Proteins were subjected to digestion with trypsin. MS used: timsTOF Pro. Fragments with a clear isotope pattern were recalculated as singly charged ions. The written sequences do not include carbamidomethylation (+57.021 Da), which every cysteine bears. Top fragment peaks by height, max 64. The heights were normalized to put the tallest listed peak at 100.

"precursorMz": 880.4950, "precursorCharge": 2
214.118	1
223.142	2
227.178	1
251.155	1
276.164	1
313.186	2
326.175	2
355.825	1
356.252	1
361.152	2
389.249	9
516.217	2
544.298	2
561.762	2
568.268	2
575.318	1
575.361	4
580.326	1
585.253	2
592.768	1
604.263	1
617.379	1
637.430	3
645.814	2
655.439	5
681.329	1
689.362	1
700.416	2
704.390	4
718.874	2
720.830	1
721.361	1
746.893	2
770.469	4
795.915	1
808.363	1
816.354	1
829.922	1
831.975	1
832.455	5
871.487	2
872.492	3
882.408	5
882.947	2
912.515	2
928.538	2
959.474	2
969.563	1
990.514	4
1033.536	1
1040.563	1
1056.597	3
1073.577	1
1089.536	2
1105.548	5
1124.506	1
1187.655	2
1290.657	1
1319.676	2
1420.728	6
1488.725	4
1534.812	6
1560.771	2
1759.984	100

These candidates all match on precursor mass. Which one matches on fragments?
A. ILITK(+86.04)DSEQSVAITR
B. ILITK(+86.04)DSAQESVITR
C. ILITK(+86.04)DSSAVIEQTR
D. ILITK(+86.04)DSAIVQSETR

The answer is B.

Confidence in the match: fairly high
Peak annotations:
- y2, 276.164
- y3, 389.249
- y5, 575.361
- y6, 704.390
- y7, 832.455
- y9, 990.514
- y10, 1105.548
- y11, 1319.676
- y12, 1420.728
- b2, 227.178
- b5, 655.439
- b6, 770.469
- b8, 928.538
- b9, 1056.597
- b5-H2O, 637.430
- precursor-H2O++, 871.487
- precursor, 1759.984
- int(ITK(+86.04)D), 544.298